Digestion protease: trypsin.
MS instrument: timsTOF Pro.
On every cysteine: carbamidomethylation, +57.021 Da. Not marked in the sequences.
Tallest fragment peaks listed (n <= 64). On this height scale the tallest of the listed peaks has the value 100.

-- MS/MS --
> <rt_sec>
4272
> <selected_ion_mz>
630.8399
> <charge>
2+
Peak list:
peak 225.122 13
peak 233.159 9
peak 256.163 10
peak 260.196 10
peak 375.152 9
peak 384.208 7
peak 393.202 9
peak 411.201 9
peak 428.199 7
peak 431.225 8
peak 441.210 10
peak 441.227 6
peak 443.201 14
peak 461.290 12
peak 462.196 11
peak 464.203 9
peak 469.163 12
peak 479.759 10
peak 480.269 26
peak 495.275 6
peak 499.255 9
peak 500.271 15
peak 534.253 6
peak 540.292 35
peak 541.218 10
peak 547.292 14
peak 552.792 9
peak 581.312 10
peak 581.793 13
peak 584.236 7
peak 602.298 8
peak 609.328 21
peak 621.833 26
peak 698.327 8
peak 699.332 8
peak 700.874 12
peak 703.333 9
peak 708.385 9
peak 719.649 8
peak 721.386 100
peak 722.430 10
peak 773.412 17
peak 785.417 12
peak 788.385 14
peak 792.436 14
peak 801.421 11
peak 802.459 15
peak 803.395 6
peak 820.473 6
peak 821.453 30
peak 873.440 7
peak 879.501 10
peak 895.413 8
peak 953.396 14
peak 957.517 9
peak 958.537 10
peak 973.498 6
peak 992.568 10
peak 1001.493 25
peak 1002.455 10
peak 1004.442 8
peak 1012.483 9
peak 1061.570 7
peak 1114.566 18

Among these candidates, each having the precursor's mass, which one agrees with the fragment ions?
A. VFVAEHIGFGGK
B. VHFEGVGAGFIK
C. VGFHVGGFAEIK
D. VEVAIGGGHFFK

Candidate C: VGFHVGGFAEIK. Number of matched b and y ions: 2 for A, 5 for B, 10 for C and 2 for D.

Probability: 0.99
Identified fragments: 260.196 (y2) | 441.227 (b4) | 540.292 (b5) | 552.792 (y10²⁺) | 581.312 (y11²⁺) | 621.833 (precursor-H2O²⁺) | 721.386 (y7) | 802.459 (y8-H2O) | 820.473 (y8) | 957.517 (y9) | 1001.493 (b10) | 1114.566 (b11)